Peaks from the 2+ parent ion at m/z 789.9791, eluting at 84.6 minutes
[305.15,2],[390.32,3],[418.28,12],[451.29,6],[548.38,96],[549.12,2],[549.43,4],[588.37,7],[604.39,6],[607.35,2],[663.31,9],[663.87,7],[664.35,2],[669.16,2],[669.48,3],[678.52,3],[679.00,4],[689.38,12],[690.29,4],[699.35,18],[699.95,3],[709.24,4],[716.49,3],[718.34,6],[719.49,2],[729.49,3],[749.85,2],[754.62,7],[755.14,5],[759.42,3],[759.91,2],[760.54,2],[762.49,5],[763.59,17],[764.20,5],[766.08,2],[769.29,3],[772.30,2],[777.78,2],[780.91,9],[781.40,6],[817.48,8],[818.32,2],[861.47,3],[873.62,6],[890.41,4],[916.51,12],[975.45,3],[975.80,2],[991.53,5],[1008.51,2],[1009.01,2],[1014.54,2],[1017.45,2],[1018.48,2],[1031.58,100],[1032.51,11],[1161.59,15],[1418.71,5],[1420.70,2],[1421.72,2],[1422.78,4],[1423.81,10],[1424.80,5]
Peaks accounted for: y1 +K[TMTpro] at 451.29; y2 +P at 548.38; y3 +D at 663.31; y4 +V at 762.49; y5 +V at 861.47; y7 +WN at 1161.59; b1 +[TMTpro]-L at 418.28; b2 +W at 604.39; b3 +N at 718.34; b4 +V at 817.48; b5 +V at 916.51; b6 +D at 1031.58; b6-17 at 1014.54; a1 at 390.32; parent-18^2 at 780.91; b3 iso1 at 719.49; b4 iso1 at 818.32; b6 iso1 at 1032.51
Proposed sequence: [TMTpro]-LWNVVDPK[TMTpro] (very strong)
Formula: C62[13C]14H121N13[15N]4O18 | Monoisotopic mass: 1577.9427 Da | Precursor error: +0.6 ppm | Bonds covered: 7 of 7 | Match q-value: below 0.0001 | Source protein: High-affnity carbon uptake protein Hat/HatR (KY5_4304c, A0A291QCH2) | Taxon: Streptomyces formicae

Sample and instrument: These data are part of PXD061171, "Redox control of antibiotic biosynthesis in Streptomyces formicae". Source species: Streptomyces formicae. Sample details: material: whole-cell biomass; medium: SFM agar; time: 5 days growth. Proteins were digested with trypsin. Peptides were fragmented with CID and the spectra were recorded on Orbitrap Eclipse. The fragment scans are low resolution (about ±0.5 m/z).